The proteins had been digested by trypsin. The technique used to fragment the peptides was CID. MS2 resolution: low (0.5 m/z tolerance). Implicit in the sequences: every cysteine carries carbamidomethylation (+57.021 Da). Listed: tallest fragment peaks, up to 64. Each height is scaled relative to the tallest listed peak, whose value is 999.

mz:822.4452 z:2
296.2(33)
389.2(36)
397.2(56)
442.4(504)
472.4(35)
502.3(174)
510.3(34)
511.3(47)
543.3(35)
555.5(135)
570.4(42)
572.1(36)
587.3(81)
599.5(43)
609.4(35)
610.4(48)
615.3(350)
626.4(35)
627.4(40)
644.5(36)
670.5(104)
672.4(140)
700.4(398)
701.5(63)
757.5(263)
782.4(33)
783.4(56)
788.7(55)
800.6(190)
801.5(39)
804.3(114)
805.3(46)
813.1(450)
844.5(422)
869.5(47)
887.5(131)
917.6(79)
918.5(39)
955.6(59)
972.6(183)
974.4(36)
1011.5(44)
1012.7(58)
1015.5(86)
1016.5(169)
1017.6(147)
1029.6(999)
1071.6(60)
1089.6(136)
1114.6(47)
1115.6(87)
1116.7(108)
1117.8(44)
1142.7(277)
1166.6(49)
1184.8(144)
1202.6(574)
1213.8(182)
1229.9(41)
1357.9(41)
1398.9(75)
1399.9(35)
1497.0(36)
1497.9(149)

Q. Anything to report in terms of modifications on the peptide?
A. No, there is none to report.

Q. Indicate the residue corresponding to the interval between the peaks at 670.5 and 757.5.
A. The interval measures 87.0 and matches serine (S), residue mass 87.0.

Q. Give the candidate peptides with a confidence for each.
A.
  LMWALGQSSDLPVVK, 99%

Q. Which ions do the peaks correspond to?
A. 442.4 [y(4)], 502.3 [b(4)], 555.5 [y(5)], 572.1 [y(11)^2], 587.3 [a(5)], 615.3 [b(5)], 644.5 [a(6)], 670.5 [y(6)], 672.4 [b(6)], 700.4 [y(13)^2], 757.5 [y(7)], 783.4 [b(7)-NH3], 800.6 [b(7)], 801.5 [b(7) 13C], 813.1 [prec-H2O^2], 844.5 [y(8)], 869.5 [b(8)-H2O], 887.5 [b(8)], 955.6 [y(9)-NH3], 972.6 [y(9)], 974.4 [b(9)], 1011.5 [y(10)-H2O], 1012.7 [y(10)-NH3], 1029.6 [y(10)], 1071.6 [b(10)-H2O], 1089.6 [b(10)], 1142.7 [y(11)], 1184.8 [b(11)-H2O], 1202.6 [b(11)], 1213.8 [y(12)], 1398.9 [b(13)], 1497.9 [b(14)]